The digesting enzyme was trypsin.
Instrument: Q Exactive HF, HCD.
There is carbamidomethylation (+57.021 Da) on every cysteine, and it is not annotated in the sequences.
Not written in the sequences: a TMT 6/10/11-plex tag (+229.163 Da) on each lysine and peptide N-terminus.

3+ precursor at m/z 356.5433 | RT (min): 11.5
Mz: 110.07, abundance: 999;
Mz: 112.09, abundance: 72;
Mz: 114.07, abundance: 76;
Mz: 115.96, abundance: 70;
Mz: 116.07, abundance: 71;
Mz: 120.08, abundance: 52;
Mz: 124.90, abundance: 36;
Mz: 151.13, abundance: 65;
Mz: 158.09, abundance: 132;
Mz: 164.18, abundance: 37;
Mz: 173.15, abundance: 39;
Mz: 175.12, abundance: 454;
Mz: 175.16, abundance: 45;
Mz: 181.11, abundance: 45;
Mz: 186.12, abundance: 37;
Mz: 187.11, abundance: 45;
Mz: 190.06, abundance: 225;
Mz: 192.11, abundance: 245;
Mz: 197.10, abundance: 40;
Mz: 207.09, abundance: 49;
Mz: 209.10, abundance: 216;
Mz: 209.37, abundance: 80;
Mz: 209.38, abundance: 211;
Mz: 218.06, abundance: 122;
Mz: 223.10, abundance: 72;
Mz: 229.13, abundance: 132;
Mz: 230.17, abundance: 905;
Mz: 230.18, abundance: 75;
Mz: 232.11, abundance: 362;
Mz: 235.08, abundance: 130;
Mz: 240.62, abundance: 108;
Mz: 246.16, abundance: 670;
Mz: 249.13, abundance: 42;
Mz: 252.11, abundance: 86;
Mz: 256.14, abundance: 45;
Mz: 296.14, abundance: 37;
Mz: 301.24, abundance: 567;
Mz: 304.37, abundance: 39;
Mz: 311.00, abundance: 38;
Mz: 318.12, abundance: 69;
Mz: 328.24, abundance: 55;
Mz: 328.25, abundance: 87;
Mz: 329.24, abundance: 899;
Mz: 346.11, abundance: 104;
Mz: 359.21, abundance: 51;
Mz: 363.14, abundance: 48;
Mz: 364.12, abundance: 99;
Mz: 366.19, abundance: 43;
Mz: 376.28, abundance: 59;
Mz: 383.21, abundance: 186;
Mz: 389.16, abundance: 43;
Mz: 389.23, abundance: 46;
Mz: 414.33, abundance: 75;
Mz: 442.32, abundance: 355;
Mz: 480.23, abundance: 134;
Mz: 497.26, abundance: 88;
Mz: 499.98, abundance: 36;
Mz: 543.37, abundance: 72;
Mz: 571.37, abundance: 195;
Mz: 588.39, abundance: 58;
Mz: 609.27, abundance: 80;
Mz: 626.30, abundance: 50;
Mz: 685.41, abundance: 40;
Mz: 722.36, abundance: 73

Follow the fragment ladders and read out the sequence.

Precursor m/z 356.5433, charge 3+, neutral mass 1066.608 Da.

y series, read from the C-terminus, starting from water plus a proton (19.018):
y1 175.12: +156.10 = R
y2 246.16: +71.04 = A
y3 383.21: +137.05 = H
y4 497.26: +114.05 = N
y5 626.30: +129.04 = E
Delta mass, final y ion to intact peptide (MH+): 441.32 = possibly L/I + V, after taking off the terminal +229.16 (order not shown)

b series (read from the N-terminus; start 1.007, a proton):
b1 329.24: +328.23 = V with the terminal +229.16
b2 442.32: +113.08 = L/I
b3 571.37: +129.05 = E
b4 685.41: +114.04 = N
How far from the last b ion to MH+ minus water? 364.19 = residues left unassigned

The spectrum is assigned to VLENHAR, calculated mass 1066.609 Da. The mass differences alone cannot distinguish L from I.

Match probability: 99%
Assigned peaks: y1 at 175.12, y2 at 246.16, y3 at 383.21, y3^2 at 192.11, y4 at 497.26, y4^2 at 249.13, y5 at 626.30, b1 at 329.24, b2 at 442.32, b3 at 571.37, b4 at 685.41, y1-NH3 at 158.09, y2-NH3 at 229.13, y3-NH3 at 366.19, y4-NH3 at 480.23, y4-NH3^2 at 240.62, y5-NH3 at 609.27, y6-NH3 at 722.36, a1 at 301.24, a2 at 414.33, a3 at 543.37, internal HA-CO at 181.11, internal HA at 209.10, internal NH at 252.11, imm H at 110.07, imm R-NH3 at 112.09, intact tag at 230.17